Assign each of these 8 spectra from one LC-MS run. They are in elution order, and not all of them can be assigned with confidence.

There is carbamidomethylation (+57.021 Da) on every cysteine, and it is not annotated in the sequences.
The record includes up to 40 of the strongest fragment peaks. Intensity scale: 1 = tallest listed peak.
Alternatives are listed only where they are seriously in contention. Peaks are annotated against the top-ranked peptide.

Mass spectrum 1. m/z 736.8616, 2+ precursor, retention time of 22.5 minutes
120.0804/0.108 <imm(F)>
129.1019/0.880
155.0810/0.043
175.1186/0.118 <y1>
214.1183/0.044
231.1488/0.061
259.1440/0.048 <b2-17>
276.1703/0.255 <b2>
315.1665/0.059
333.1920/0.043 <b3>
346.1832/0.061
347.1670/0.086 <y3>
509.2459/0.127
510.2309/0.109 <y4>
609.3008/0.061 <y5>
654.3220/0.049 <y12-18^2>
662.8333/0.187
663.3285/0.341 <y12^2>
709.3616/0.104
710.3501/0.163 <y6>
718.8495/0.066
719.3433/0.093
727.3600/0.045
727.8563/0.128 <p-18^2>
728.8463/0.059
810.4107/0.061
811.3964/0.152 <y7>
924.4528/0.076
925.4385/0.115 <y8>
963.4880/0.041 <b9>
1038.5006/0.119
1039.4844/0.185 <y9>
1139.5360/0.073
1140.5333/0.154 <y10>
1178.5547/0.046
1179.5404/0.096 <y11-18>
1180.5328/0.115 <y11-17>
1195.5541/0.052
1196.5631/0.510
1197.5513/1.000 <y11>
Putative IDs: {"FKGTNNTTVYGN(deam)R": "probable"}
Modifications: deamidation on N12; Neutral mass: 1471.709 Da

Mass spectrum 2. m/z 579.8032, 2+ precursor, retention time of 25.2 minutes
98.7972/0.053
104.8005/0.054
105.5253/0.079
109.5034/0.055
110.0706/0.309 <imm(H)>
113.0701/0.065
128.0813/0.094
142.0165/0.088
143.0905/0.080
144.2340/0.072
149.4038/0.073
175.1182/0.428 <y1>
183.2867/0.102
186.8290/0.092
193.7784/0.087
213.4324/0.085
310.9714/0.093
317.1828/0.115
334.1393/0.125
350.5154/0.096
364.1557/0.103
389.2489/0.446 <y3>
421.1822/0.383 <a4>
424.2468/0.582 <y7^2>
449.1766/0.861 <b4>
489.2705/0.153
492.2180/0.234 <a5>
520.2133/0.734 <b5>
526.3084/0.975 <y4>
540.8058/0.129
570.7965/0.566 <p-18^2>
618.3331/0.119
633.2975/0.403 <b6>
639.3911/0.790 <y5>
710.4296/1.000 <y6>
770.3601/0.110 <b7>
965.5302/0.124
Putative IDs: {"(pyro)-EAEHALHTLR": "likely"}
Neutral mass: 1157.592 Da

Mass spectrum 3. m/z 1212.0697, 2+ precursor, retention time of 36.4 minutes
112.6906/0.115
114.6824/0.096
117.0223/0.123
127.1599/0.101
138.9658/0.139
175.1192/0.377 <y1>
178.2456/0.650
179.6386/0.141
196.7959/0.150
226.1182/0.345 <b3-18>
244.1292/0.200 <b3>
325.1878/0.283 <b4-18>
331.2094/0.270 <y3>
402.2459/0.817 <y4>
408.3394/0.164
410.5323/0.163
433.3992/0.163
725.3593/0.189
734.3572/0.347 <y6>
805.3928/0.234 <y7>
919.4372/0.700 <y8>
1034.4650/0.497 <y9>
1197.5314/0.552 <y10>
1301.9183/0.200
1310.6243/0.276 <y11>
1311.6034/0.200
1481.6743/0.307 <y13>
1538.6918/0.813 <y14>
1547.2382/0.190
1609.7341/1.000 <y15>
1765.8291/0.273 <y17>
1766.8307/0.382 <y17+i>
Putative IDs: {"AATVNSNGVAGGNLYDNANW(diox)AGVR": "probable"}
Modifications: dioxidation on W20; Neutral mass: 2422.125 Da

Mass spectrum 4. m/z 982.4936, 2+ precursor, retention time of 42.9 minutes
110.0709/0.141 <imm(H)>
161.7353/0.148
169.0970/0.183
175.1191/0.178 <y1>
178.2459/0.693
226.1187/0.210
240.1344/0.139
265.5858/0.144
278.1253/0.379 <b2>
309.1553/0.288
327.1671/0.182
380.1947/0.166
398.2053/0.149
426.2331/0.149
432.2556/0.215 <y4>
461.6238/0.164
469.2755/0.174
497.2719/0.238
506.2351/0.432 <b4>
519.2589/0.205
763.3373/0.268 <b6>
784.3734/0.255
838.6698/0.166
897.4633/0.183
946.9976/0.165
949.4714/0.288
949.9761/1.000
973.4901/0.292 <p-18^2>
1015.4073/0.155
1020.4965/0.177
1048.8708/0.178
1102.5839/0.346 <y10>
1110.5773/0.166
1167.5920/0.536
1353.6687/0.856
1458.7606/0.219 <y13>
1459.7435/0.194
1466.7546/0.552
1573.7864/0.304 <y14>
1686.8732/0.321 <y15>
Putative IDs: {"(+26)-HNLDQEVNNESLIGLSR": "unlikely"}
Neutral mass: 1962.973 Da

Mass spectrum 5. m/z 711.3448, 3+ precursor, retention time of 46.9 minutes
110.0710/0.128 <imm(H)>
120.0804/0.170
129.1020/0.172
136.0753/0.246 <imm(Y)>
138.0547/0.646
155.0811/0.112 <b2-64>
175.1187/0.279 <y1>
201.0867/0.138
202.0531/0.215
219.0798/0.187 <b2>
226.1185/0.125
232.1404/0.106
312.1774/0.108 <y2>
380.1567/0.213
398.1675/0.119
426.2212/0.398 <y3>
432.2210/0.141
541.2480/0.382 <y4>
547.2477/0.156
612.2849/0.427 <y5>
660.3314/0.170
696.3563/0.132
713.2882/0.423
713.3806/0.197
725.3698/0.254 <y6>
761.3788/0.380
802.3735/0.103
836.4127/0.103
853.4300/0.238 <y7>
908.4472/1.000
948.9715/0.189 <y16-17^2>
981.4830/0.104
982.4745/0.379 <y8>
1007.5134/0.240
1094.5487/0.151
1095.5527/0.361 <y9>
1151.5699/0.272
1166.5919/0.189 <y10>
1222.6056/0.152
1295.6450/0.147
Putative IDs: {"AM(ox)QNTYLQALEQLAN(deam)NHR": "probable"}
Modifications: oxidation on M2 and deamidation on N15; Neutral mass: 2131.013 Da

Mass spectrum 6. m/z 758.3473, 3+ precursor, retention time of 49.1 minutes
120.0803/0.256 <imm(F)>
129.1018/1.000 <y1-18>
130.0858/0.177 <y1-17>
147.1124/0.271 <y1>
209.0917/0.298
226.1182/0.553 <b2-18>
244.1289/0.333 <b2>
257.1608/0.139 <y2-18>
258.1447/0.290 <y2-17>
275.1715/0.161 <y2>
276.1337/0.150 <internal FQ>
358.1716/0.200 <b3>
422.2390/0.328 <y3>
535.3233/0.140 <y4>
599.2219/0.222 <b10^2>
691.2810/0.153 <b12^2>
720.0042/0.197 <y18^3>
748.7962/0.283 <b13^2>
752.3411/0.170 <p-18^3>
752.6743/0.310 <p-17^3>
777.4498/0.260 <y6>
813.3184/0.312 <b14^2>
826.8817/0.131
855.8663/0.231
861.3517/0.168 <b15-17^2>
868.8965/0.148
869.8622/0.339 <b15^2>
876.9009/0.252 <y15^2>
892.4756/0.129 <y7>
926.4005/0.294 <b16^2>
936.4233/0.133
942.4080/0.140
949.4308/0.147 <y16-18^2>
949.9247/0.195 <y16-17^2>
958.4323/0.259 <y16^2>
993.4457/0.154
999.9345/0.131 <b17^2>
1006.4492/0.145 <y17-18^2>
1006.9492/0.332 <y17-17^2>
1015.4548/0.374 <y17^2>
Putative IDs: {"DKNYTYTGTDAIDEIIFQK plus a calcium ion in place of two protons (+37.947 Da), site not determined": "probable"}
Neutral mass: 2272.020 Da

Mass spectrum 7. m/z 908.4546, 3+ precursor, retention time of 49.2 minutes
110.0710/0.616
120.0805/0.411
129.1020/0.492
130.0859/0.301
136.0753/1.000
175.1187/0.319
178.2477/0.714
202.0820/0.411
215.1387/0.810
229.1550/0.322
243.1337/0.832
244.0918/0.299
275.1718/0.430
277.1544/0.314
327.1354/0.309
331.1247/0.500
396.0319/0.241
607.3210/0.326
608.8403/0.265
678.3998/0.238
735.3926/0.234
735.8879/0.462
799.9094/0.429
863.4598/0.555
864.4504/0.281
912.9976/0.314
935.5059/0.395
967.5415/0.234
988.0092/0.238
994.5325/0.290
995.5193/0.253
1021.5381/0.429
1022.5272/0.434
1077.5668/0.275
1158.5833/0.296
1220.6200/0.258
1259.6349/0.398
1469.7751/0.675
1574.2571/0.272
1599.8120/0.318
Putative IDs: unknown
Neutral mass: 2722.342 Da

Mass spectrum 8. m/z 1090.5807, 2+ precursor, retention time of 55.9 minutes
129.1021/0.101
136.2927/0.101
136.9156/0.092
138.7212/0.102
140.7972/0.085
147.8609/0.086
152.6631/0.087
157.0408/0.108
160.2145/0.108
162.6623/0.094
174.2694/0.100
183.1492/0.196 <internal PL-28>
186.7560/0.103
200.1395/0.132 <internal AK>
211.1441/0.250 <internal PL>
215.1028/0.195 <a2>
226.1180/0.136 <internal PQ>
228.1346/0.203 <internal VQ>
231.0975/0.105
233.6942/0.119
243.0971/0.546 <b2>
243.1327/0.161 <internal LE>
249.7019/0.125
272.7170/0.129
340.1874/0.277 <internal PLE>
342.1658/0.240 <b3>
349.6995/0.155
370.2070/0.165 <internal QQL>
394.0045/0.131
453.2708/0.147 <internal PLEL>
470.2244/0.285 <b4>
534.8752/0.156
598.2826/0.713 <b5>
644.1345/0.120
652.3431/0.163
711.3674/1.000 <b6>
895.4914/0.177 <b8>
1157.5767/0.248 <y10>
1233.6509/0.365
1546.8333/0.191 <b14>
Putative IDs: {"(+26)-SEVQQLLAKPQPSNPLELY": "possible"}
Neutral mass: 2179.147 Da

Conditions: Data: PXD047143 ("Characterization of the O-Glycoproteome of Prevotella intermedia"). Organism(s): Prevotella intermedia ATCC 25611 = DSM 20706. Prevotella intermedia was fractionated into membrane, soluble, detergent-extracted inner membrane and outer membrane vesicle samples to characterise its O-glycoproteome. Some membrane and vesicle samples were partially deglycosylated with trifluoromethanesulfonic acid. Proteins were separated by SDS-PAGE into 12 gel segments, digested and analysed by LC-MS/MS. Sample details: strain: ATCC 25611. Digestion of the proteins employed trypsin. MS instrument: Orbitrap Fusion Lumos.